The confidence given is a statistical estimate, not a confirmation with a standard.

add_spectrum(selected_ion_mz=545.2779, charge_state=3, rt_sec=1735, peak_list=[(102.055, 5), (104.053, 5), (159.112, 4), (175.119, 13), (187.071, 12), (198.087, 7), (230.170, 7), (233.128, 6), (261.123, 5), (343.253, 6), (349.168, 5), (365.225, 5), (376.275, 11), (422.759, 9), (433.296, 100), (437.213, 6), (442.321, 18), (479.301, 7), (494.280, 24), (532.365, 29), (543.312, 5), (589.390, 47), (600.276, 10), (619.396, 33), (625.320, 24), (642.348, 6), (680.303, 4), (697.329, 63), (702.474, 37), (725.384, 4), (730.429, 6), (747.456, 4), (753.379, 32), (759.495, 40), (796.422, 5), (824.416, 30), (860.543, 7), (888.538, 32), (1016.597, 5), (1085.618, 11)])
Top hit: [+229.1629]-TYMQALPYFDR (99%)
Molecular formula: C73[13C]4H113N16[15N]O20S
Explained intensity: 34%
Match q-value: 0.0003
From protein: NADH-ubiquinone oxidoreductase 49 kDa subunit-like protein (CTHT_0057080, G0SCG0)
Measured neutral mass: 1632.812 Da
Residues the ladder does not order: T1-Y2, F9-D10
Peak assignments:
* 697.329 = y5
* 753.379 = b4
* 824.416 = b5
* 625.320 = b3
* 494.280 = b2
* 175.119 = y1
* 600.276 = y4
* 230.170 = intact tag
* 437.213 = y3
* 104.053 = imm M
* 349.168 = y5++
* 796.422 = a5
* 680.303 = y5-NH3
* 725.384 = a4

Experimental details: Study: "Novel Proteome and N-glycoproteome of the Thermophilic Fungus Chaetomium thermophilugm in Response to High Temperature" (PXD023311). Sample species: Thermochaetoides thermophila. Sample details: strain: CGMCC 3.17990; material: mycelium; medium: CCM medium; time: 3 days growth; temperature: 30, 50 and 55 °C mixed in one TMT set; fraction: 18. The enzyme used for digestion was trypsin. The fragmentation method was HCD, and the measurements were made on Q Exactive Plus.